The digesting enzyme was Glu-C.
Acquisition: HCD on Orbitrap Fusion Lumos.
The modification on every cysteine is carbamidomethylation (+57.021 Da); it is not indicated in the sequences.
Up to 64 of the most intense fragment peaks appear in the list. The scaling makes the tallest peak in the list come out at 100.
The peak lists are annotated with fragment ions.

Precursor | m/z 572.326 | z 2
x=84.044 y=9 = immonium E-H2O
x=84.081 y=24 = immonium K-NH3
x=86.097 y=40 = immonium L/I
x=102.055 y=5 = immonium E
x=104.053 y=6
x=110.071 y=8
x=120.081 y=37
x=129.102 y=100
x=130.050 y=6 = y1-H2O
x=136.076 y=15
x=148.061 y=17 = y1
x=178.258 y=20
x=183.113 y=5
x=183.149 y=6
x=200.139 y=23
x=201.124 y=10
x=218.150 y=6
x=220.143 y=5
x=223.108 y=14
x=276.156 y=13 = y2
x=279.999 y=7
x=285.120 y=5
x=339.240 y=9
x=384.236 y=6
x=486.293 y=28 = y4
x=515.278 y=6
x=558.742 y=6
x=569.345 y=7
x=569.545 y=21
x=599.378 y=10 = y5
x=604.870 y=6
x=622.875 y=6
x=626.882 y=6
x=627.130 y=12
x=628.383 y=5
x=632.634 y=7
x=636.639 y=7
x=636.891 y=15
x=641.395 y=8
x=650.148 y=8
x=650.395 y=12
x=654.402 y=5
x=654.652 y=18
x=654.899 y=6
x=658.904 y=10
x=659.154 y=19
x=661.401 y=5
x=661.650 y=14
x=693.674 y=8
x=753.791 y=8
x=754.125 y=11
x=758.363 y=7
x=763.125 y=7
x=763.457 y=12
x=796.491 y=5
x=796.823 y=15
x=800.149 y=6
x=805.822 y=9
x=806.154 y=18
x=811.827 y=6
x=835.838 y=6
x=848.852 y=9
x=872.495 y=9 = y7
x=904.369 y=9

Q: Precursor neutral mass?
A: The m/z less the proton mass (1.00728), all multiplied by 2, is 1142.637 Da.

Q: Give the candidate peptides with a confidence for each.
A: {"TGLCLLPLKE": 0.99}

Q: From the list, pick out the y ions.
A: y1, y2, y4, y5 and y7.

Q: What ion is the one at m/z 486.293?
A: Identity of m/z 486.293: y4 - the last 4 residues (PLKE), charge 1+.